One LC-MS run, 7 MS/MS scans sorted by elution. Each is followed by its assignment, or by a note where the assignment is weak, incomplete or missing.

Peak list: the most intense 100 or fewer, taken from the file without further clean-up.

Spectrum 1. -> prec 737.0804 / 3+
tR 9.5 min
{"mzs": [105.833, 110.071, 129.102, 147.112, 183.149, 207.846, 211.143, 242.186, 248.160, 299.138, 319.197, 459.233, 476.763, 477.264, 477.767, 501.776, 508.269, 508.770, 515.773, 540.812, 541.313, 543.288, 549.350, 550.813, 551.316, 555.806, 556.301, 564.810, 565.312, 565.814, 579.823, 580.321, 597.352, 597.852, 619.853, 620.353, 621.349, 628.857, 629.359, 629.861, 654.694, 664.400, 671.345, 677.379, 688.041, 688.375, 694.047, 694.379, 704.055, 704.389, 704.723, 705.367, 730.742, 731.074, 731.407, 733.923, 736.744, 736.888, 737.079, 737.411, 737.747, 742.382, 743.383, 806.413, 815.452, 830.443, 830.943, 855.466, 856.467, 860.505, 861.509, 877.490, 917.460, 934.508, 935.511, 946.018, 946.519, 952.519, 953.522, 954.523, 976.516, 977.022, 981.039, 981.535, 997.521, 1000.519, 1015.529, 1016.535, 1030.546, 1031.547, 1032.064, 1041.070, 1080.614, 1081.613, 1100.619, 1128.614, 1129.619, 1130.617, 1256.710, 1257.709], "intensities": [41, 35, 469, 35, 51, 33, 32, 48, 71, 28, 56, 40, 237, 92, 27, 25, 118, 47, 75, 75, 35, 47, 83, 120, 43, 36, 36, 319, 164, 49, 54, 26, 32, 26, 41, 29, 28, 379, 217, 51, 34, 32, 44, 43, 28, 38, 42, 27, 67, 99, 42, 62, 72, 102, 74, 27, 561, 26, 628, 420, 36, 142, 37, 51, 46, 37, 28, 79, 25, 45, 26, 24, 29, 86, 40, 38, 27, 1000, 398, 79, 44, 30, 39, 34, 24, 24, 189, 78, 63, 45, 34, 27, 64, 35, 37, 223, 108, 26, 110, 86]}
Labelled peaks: no assignments
Best match: no peptide assigned

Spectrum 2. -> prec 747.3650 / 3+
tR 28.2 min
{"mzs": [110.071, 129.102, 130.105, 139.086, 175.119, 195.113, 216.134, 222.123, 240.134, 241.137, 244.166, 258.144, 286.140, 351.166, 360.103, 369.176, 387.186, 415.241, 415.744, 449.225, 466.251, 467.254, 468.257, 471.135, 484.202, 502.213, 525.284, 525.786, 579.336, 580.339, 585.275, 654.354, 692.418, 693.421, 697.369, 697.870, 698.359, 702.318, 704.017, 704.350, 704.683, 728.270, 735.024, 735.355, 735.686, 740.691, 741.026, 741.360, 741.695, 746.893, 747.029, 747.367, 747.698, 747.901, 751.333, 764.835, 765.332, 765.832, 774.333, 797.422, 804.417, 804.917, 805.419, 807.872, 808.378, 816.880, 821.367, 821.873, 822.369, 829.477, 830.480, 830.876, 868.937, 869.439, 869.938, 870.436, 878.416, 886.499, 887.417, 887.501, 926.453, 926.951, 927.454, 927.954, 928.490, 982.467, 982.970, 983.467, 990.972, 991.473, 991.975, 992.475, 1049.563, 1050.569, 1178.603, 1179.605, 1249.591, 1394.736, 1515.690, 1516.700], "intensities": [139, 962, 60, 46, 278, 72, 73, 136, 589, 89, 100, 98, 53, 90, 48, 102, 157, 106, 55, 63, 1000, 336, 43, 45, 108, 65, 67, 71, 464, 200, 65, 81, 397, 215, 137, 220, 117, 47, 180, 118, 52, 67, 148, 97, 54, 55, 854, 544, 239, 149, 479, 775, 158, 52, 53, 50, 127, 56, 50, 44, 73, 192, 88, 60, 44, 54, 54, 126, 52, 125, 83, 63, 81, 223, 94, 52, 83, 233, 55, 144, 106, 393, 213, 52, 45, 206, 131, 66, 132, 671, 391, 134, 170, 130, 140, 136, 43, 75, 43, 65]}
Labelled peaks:
mz,ion
175.119,y1
466.251,y4
579.336,y5
692.418,y6
829.477,y7
415.241,y7(2+)
886.499,y8
1049.563,y9
525.284,y9(2+)
1178.603,y10
697.369,y12(2+)
804.417,y14(2+)
868.937,y15(2+)
926.453,y16(2+)
990.972,y17(2+)
258.144,b2
387.186,b3
502.213,b4
449.225,y4-17
982.467,y17-17(2+)
240.134,b2-18
369.176,b3-18
484.202,b4-18
728.270,b6-18
764.835,b13-18(2+)
821.367,b14-18(2+)
740.691,precursor-18(3+)
741.026,precursor-17(3+)
216.134,int. SK
360.103,int. DED
110.071,immonium H
241.137,b2-18 iso1
415.744,y7(2+) iso1
467.254,y4 iso1
468.257,y4 iso2
525.786,y9(2+) iso1
580.339,y5 iso1
693.421,y6 iso1
697.870,y12(2+) iso1
741.360,precursor-17(3+) iso1
741.695,precursor-17(3+) iso2
765.332,b13-18(2+) iso1
765.832,b13-18(2+) iso2
804.917,y14(2+) iso1
805.419,y14(2+) iso2
821.873,b14-18(2+) iso1
822.369,b14-18(2+) iso2
830.480,y7 iso1
869.439,y15(2+) iso1
869.938,y15(2+) iso2
870.436,y15(2+) iso3
887.501,y8 iso1
926.951,y16(2+) iso1
927.454,y16(2+) iso2
927.954,y16(2+) iso3
982.970,y17-17(2+) iso1
983.467,y17-17(2+) iso2
991.473,y17(2+) iso1
991.975,y17(2+) iso2
992.475,y17(2+) iso3
1050.569,y9 iso1
1179.605,y10 iso1
Best match: EKEDEDVSKEYGHLLPGHR selected as M+2, 0.99
Chemical formula: C96H148N28O34
Share of listed intensity explained: 71%
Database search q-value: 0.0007
Taxon: Homo sapiens
Stretches of unproven order: E1-K2, D6-V7, S8-K9, P16-H18

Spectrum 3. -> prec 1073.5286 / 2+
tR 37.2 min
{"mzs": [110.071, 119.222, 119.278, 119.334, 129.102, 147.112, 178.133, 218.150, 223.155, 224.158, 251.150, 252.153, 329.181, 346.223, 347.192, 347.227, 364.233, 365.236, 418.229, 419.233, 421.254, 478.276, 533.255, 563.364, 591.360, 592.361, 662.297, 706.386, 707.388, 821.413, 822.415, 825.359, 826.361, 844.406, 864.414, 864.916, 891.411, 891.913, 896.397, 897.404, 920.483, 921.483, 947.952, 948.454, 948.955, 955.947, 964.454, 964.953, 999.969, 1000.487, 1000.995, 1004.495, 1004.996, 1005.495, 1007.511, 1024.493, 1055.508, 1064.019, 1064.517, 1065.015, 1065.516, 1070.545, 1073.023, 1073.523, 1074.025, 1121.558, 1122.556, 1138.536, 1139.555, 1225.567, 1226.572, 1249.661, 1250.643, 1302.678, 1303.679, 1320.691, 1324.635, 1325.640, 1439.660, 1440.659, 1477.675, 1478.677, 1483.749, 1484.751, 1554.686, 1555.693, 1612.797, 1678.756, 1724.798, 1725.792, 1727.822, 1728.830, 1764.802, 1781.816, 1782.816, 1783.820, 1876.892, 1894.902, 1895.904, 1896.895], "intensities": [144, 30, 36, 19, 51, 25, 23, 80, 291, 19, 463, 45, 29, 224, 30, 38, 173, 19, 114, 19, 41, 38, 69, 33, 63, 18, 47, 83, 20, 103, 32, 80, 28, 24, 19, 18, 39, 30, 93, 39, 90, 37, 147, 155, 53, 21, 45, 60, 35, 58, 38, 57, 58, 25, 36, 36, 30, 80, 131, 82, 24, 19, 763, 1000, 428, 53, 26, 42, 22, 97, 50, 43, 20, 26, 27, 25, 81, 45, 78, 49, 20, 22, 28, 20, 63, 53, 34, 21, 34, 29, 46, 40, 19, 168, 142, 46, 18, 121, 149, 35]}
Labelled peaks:
mz,ion
147.112,y1
218.150,y2
347.192,y3
418.229,y4
533.255,y5
662.297,y6
825.359,y7
896.397,y8
1024.493,y9
1138.536,y10
1225.567,y11
1324.635,y12
1439.660,y13
1554.686,y14
1724.798,y16
1781.816,y17
891.411,y17(2+)
1894.902,y18
947.952,y18(2+)
1004.495,y19(2+)
251.150,b2
364.233,b3
421.254,b4
478.276,b5
591.360,b6
706.386,b7
821.413,b8
920.483,b9
1007.511,b10
1121.558,b11
1249.661,b12
1320.691,b13
1483.749,b14
1612.797,b15
1727.822,b16
864.414,b16(2+)
964.454,b18(2+)
999.969,b19(2+)
129.102,y1-18
329.181,y3-18
1764.802,y17-17
1876.892,y18-18
346.223,b3-18
1302.678,b13-18
955.947,b18-17(2+)
223.155,a2
563.364,a6
1064.019,precursor-18(2+)
1064.517,precursor-17(2+)
1073.023,precursor(2+)
110.071,immonium H
224.158,a2 iso1
252.153,b2 iso1
347.227,b3-18 iso1
365.236,b3 iso1
419.233,y4 iso1
592.361,b6 iso1
707.388,b7 iso1
822.415,b8 iso1
826.361,y7 iso1
864.916,b16(2+) iso1
891.913,y17(2+) iso1
897.404,y8 iso1
921.483,b9 iso1
948.454,y18(2+) iso1
948.955,y18(2+) iso2
964.953,b18(2+) iso1
1004.996,y19(2+) iso1
1005.495,y19(2+) iso2
1065.015,precursor-17(2+) iso1
1065.516,precursor-17(2+) iso2
1073.523,precursor(2+) iso1
1074.025,precursor(2+) iso2
1122.556,b11 iso1
1226.572,y11 iso1
1303.679,b13-18 iso1
1325.640,y12 iso1
1440.659,y13 iso1
1484.751,b14 iso1
1555.693,y14 iso1
1725.792,y16 iso1
1728.830,b16 iso1
1782.816,y17 iso1
1783.820,y17 iso2
1895.904,y18 iso1
1896.895,y18 iso2
Best match: HLIGGLDDVSNKAYEDAEAK selected as M+1, 0.99
Chemical formula: C92H145N25O34
Share of listed intensity explained: 95%
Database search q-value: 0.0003
Taxon: Homo sapiens
Stretches of unproven order: none

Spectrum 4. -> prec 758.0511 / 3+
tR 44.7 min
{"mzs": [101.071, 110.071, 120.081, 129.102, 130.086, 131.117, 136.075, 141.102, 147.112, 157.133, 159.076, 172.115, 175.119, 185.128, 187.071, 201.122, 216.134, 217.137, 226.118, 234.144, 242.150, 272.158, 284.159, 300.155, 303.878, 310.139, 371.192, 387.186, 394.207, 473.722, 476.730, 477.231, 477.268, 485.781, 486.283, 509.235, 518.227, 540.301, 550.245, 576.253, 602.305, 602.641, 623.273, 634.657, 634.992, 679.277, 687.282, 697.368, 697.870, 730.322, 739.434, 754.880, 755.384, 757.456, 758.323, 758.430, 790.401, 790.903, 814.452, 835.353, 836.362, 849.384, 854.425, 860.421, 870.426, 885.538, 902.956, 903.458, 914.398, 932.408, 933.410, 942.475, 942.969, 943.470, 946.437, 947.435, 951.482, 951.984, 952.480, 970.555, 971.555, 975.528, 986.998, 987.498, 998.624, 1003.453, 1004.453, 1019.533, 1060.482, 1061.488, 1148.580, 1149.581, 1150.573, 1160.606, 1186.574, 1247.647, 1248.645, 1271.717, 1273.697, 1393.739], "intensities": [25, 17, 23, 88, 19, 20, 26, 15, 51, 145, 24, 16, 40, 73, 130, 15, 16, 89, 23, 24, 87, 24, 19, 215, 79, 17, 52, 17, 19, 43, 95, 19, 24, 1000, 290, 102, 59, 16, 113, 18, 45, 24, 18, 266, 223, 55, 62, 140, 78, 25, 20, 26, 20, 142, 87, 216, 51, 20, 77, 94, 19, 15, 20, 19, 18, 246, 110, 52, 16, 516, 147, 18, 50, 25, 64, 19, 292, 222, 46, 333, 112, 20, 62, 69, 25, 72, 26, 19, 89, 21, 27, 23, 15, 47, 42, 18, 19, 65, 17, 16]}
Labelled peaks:
mz,ion
175.119,y1
970.555,y8
485.781,y8(2+)
1393.739,y13
697.368,y13(2+)
754.880,y14(2+)
790.401,y15(2+)
854.425,y16(2+)
902.956,y17(2+)
951.482,y18(2+)
986.998,y19(2+)
187.071,b2
300.155,b3
371.192,b4
477.268,y8-17(2+)
942.475,y18-18(2+)
942.969,y18-17(2+)
159.076,a2
272.158,a3
157.133,int. AL-28
185.128,int. AL
226.118,int. PQ
310.139,int. PPD
394.207,int. APPQ
509.235,int. PPQAN(deam)
101.071,immonium Q
120.081,immonium F
486.283,y8(2+) iso1
697.870,y13(2+) iso1
755.384,y14(2+) iso1
790.903,y15(2+) iso1
903.458,y17(2+) iso1
943.470,y18-17(2+) iso1
951.984,y18(2+) iso1
952.480,y18(2+) iso2
971.555,y8 iso1
987.498,y19(2+) iso1
Best match: DALAPPQAN(deam)GGPPDPGFLRPQR, 0.99
Chemical formula: C100H154N30O31
Share of listed intensity explained: 50%
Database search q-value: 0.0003
Taxon: Homo sapiens
Stretches of unproven order: D1-A2, G10-D14, P15-Q21

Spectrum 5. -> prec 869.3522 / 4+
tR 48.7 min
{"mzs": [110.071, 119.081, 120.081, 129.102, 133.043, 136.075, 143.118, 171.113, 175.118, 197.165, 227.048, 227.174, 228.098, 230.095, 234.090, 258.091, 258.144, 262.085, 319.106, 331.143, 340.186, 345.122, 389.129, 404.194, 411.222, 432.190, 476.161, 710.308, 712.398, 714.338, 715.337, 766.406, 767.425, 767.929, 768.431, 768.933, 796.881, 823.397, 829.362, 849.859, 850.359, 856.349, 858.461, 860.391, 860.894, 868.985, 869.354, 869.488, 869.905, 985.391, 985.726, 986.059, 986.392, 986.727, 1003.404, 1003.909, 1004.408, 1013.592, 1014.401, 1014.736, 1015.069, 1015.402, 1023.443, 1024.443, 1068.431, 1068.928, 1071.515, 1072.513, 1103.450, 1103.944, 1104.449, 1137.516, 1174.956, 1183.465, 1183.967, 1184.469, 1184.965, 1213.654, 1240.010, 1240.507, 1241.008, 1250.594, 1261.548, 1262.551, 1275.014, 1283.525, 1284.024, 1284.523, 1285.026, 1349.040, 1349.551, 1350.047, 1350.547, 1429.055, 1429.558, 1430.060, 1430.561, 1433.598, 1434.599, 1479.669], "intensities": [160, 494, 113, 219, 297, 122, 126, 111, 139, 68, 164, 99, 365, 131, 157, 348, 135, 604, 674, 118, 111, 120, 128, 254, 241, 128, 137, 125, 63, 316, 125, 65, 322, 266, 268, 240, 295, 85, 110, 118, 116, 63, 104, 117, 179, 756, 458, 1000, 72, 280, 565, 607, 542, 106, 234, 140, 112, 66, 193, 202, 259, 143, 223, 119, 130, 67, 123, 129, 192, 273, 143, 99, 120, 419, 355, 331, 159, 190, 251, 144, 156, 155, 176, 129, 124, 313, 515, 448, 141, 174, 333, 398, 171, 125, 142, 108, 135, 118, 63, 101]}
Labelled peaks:
mz,ion
175.118,y1
714.338,y5
829.362,y6
1023.443,y8
1261.548,y10
1433.598,y12
849.859,y14(2+)
1003.404,y16(2+)
1103.450,y18(2+)
1183.465,y19(2+)
1240.010,y20(2+)
1283.525,y21(2+)
1349.040,y22(2+)
1429.055,y23(2+)
985.391,y24(3+)
1014.401,y25(3+)
262.085,b2
319.106,b3
432.190,b4
1174.956,b20(2+)
1275.014,y21-17(2+)
234.090,a2
404.194,a4
258.144,int. GIS
331.143,int. C(cam)GI
345.122,int. SPC(cam)
389.129,int. PC(cam)M
476.161,int. SPC(cam)M
110.071,immonium H
120.081,immonium F
133.043,immonium C(cam)
715.337,y5 iso1
850.359,y14(2+) iso1
985.726,y24(3+) iso1
986.059,y24(3+) iso2
986.392,y24(3+) iso3
1003.909,y16(2+) iso1
1004.408,y16(2+) iso2
1014.736,y25(3+) iso1
1015.069,y25(3+) iso2
1015.402,y25(3+) iso3
1024.443,y8 iso1
1103.944,y18(2+) iso1
1104.449,y18(2+) iso2
1183.967,y19(2+) iso1
1184.469,y19(2+) iso2
1184.965,y19(2+) iso3
1240.507,y20(2+) iso1
1241.008,y20(2+) iso2
1262.551,y10 iso1
1284.024,y21(2+) iso1
1284.523,y21(2+) iso2
1285.026,y21(2+) iso3
1349.551,y22(2+) iso1
1350.047,y22(2+) iso2
1350.547,y22(2+) iso3
1429.558,y23(2+) iso1
1430.060,y23(2+) iso2
1430.561,y23(2+) iso3
1434.599,y12 iso1
Best match: TC(cam)GISPC(cam)MSLC(cam)AEC(cam)FHQGDHTGHDFNMFR selected as M+2, 0.99
Chemical formula: C143H210N44O46S6
Share of listed intensity explained: 62%
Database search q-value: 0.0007
Taxon: Homo sapiens
Stretches of unproven order: T1-C2, A12-E13, C14-F15, H16-Q17, G18-D19, G22-H23, F25-F28

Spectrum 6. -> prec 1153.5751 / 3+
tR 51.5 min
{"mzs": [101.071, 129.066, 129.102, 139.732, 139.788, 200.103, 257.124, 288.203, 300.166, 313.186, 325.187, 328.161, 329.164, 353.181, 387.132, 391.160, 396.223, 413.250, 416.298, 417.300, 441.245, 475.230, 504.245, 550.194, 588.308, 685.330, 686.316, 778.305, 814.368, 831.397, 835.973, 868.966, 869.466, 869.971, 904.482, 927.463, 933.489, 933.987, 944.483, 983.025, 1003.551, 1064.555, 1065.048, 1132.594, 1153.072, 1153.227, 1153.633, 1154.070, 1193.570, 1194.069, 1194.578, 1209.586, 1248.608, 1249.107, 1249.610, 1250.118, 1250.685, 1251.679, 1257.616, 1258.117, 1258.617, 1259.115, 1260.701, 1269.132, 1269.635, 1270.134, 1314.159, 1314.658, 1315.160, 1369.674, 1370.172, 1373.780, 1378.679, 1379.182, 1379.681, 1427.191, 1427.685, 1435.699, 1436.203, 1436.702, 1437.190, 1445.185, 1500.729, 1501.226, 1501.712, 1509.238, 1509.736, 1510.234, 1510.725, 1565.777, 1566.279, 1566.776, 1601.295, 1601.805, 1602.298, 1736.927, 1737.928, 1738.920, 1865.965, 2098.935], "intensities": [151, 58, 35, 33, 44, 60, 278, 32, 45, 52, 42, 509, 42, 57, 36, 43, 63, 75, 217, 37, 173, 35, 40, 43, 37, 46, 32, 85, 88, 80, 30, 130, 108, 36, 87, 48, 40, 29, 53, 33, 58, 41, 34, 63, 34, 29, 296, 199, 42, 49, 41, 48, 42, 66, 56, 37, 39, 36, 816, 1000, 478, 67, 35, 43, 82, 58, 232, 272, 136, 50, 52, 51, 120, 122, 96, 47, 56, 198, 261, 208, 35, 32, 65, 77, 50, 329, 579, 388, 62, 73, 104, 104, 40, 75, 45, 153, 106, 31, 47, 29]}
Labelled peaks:
mz,ion
416.298,y3
904.482,y8
1003.551,y9
1132.594,y10
1373.780,y12
1736.927,y15
868.966,y15(2+)
1865.965,y16
933.489,y16(2+)
983.025,y17(2+)
1064.555,y18(2+)
1257.616,y21(2+)
1314.159,y22(2+)
1378.679,y23(2+)
1509.238,y25(2+)
1565.777,y26(2+)
1601.295,y27(2+)
129.066,b2
257.124,b3
328.161,b4
441.245,b5
588.308,b6
831.397,b8
944.483,b9
129.102,y1-18
1248.608,y21-18(2+)
1369.674,y23-18(2+)
1500.729,y25-17(2+)
685.330,b7-17
814.368,b8-17
927.463,b9-17
101.071,a2
300.166,a4
413.250,a5
200.103,int. AQ
313.186,int. QAI
387.132,int. PC(cam)E
391.160,int. FNE
504.245,int. IFNE
550.194,int. PC(cam)EY
778.305,int. PC(cam)EYVE
329.164,b4 iso1
417.300,y3 iso1
869.466,y15(2+) iso1
869.971,y15(2+) iso2
933.987,y16(2+) iso1
1065.048,y18(2+) iso1
1249.107,y21-18(2+) iso1
1249.610,y21-18(2+) iso2
1250.118,y21-18(2+) iso3
1258.117,y21(2+) iso1
1258.617,y21(2+) iso2
1259.115,y21(2+) iso3
1314.658,y22(2+) iso1
1315.160,y22(2+) iso2
1370.172,y23-18(2+) iso1
1379.182,y23(2+) iso1
1379.681,y23(2+) iso2
1501.226,y25-17(2+) iso1
1509.736,y25(2+) iso1
1510.234,y25(2+) iso2
1510.725,y25(2+) iso3
1566.279,y26(2+) iso1
1566.776,y26(2+) iso2
1601.805,y27(2+) iso1
1602.298,y27(2+) iso2
1737.928,y15 iso1
1738.920,y15 iso2
Best match: GAQAIFNELPC(cam)EYVEPHELKEVSQTGDLRK selected as M+1, 0.99
Chemical formula: C151H237N41O50S
Share of listed intensity explained: 79%
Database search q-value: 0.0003
Taxon: Homo sapiens
Stretches of unproven order: G1-A2, P10-E12, P16-E18, L19-K20, S23-D27, L28-K30

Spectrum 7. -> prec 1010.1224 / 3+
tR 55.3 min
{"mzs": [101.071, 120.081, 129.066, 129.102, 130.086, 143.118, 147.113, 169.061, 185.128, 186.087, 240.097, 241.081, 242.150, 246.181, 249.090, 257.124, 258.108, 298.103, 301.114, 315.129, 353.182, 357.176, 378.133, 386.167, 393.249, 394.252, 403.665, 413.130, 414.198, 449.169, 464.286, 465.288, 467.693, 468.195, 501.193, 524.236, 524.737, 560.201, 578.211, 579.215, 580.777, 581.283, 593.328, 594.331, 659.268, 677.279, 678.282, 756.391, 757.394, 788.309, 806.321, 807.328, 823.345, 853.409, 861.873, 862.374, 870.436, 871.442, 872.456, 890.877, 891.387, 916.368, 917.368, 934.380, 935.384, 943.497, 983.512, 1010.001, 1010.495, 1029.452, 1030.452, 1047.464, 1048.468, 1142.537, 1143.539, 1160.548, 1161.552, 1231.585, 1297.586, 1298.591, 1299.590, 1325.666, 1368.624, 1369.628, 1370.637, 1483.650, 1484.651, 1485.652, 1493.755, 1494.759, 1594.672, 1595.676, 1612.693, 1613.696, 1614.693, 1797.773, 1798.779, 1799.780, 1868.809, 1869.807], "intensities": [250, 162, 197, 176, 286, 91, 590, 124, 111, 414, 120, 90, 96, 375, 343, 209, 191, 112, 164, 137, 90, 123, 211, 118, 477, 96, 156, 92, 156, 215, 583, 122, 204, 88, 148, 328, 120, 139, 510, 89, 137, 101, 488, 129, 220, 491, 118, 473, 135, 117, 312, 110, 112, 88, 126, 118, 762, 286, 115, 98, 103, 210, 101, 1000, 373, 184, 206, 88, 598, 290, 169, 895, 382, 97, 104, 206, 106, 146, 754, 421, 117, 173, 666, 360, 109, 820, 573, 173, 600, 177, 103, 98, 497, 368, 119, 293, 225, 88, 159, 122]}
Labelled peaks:
mz,ion
147.113,y1
246.181,y2
393.249,y3
464.286,y4
593.328,y5
756.391,y6
870.436,y7
983.512,y8
1143.539,y9
1297.586,y11
1368.624,y12
1483.650,y13
1612.693,y14
1797.773,y16
1868.809,y17
249.090,b2
378.133,b3
449.169,b4
578.211,b5
677.279,b6
806.321,b7
934.380,b8
1047.464,b9
1160.548,b10
1231.585,b11
129.102,y1-18
130.086,y1-17
853.409,y7-17
1594.672,y14-18
861.873,y15-18(2+)
890.877,y16-17(2+)
560.201,b5-18
659.268,b6-18
788.309,b7-18
916.368,b8-18
1029.452,b9-18
1142.537,b10-18
129.066,int. AG
169.061,int. AN(-nh3)
185.128,int. LA
186.087,int. GQ
240.097,int. EQ-18
242.150,int. QL
257.124,int. AGQ
258.108,int. EQ
315.129,int. GQE
357.176,int. VEQ
386.167,int. AGQE
413.130,int. EDAN(-nh3)
101.071,immonium Q
120.081,immonium F
394.252,y3 iso1
465.288,y4 iso1
579.215,b5 iso1
594.331,y5 iso1
678.282,b6 iso1
757.394,y6 iso1
807.328,b7 iso1
862.374,y15-18(2+) iso1
871.442,y7 iso1
917.368,b8-18 iso1
935.384,b8 iso1
1030.452,b9-18 iso1
1048.468,b9 iso1
1161.552,b10 iso1
1298.591,y11 iso1
1299.590,y11 iso2
1369.628,y12 iso1
1370.637,y12 iso2
1484.651,y13 iso1
1485.652,y13 iso2
1595.676,y14-18 iso1
1613.696,y14 iso1
1614.693,y14 iso2
1798.779,y16 iso1
1799.780,y16 iso2
1869.807,y17 iso1
Best match: M(ox)TEAEVEQLLAGQEDAN(-nh3)GC(cam)INYEAFVK, 0.75

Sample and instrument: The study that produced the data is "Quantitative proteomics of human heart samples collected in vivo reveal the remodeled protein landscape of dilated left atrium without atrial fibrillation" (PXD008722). Taxonomy: Homo sapiens. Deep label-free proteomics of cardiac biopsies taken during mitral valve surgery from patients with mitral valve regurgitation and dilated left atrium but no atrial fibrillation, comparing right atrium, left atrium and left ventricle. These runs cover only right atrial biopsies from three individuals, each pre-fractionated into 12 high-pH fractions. Conditions of this sample: material: right atrium biopsy; clinical group: mitral valve regurgitation; fraction: 2. Peptides were generated by digestion with trypsin. Acquisition details: instrument Q Exactive, fragmentation HCD.